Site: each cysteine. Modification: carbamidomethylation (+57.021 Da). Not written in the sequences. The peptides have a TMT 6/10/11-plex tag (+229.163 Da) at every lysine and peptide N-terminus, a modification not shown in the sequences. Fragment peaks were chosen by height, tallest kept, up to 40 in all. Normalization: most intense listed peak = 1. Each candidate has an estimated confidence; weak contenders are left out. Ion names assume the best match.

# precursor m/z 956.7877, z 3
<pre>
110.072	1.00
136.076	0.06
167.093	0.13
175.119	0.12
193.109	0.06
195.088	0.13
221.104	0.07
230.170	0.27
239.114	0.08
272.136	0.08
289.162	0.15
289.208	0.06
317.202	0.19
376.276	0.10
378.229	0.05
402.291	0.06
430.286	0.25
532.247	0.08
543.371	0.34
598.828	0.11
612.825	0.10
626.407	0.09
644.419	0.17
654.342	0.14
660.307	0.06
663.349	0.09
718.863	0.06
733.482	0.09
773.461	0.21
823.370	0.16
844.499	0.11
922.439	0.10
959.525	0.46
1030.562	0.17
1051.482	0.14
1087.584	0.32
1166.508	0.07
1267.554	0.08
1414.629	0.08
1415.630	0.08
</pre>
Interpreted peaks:
m/z 175.119: y(1)
m/z 289.162: y(2)
m/z 532.247: y(4)
m/z 660.307: y(5)
m/z 823.370: y(6)
m/z 922.439: y(7)
m/z 1051.482: y(8)
m/z 1166.508: y(9)
m/z 1267.554: y(10)
m/z 1414.629: y(11)
m/z 317.202: b(1)
m/z 430.286: b(2)
m/z 543.371: b(3)
m/z 644.419: b(4)
m/z 773.461: b(5)
m/z 844.499: b(6)
m/z 959.525: b(7)
m/z 1030.562: b(8)
m/z 1087.584: b(9)
m/z 612.825: b(10)²⁺
m/z 663.349: b(11)²⁺
m/z 272.136: y(2)-NH3
m/z 626.407: b(4)-H2O
m/z 654.342: b(11)-H2O²⁺
m/z 718.863: b(12)-H2O²⁺
m/z 289.208: a(1)
m/z 402.291: a(2)
m/z 167.093: GH-CO internal
m/z 195.088: GH internal
m/z 221.104: HT-H2O internal
m/z 239.114: HT internal
m/z 110.072: immonium H
m/z 136.076: immonium Y
m/z 230.170: whole tag
m/z 1415.630: y(11)+i
Matches:
1. SLLTEADAGHTEFTDEVYQNENR (secure)
Modified residues: only the fixed ones | Chemical formula: C119[13C]4H187N32[15N]O46 | Calculated mass: 2867.3412 Da | Mass error: +0.0 ppm | Backbone bonds with an ion: 21 of 22 | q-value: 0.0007 | Organism: Mus musculus | Observed mass: 2867.341 Da | Order taken from the database: N20-E21

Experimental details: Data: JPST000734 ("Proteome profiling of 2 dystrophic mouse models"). The sample was taken from Mus musculus. Conditions of this sample: strain: C57BL/6 background; material: tibialis anterior muscle; health: mixed: healthy and Duchenne muscular dystrophy models; time: 80 weeks of age; multiplexed genotypes: wild type, mdx, mdx52 (3 mice each); fraction: IEF fraction 19. Enzyme used for proteolysis: trypsin. Data were collected with HCD fragmentation on Q Exactive.